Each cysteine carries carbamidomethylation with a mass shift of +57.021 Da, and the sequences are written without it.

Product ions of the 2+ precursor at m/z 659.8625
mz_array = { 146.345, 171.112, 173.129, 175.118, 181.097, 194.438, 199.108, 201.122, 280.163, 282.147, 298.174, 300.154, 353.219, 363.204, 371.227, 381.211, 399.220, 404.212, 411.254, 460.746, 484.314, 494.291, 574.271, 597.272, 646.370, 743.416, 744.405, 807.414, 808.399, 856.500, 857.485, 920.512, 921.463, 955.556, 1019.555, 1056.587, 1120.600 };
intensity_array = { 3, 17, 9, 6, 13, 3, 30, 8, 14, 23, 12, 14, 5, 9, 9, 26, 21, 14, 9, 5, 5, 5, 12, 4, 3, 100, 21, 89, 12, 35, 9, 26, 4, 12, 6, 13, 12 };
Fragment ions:
* 175.118 = y1 +R
* 597.272 = y4 +QM(ox)F
* 807.414 = y6 +PI
* 404.212 = y6++
* 920.512 = y7 +L
* 460.746 = y7++
* 1019.555 = y8 +V
* 1120.600 = y9 +T
* 199.108 = b2 +TP
* 300.154 = b3 +T
* 399.220 = b4 +V
* 743.416 = y6-CH4SO
* 856.500 = y7-CH4SO
* 181.097 = b2-H2O
* 282.147 = b3-H2O
* 381.211 = b4-H2O
* 494.291 = b5-H2O
* 171.112 = a2
* 371.227 = a4
* 173.129 = int. TV-CO
* 201.122 = int. TV
* 280.163 = int. PTV-H2O
* 298.174 = int. PTV
Sequences that fit:
1) TPTVLPIQM(ox)FR [firm]
Mods: oxidation on M9; Molecular formula: C60H99N15O16S; Calculated mass: 1317.7115 Da; Explained intensity: 80%; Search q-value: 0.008; Peptide ends: one end was not made by the enzyme; Residues whose order the peaks leave open: T1-P2, P6-I7, Q8-F10

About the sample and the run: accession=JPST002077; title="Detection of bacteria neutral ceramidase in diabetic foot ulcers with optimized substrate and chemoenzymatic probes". Derived from Pseudomonas aeruginosa PAO1. The proteins underwent trypsin digestion.